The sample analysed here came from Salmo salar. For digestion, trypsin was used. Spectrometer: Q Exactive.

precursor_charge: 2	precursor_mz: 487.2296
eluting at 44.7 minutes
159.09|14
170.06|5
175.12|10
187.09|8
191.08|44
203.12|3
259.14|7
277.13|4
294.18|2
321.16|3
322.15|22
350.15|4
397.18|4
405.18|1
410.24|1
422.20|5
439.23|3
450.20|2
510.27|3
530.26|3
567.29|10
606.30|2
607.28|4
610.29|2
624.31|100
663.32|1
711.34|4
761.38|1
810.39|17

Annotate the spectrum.
175.12 y1, 439.23 y3, 510.27 y4, 567.29 y5, 624.31 y6, 810.39 y7, 350.15 b2, 259.14 y2-17, 422.20 y3-17, 606.30 y6-18, 607.28 y6-17, 397.18 y7-17^2, 322.15 a2, 159.09 W immonium

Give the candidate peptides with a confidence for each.
YWGGAYTR (very high)

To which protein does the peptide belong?
Fibrinogen beta chain (LOC106578170, A0A1S3NAJ7), residues 442 to 449 (shared; other genes: 1).

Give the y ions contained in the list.
y1, y3, y4, y5, y6 and y7.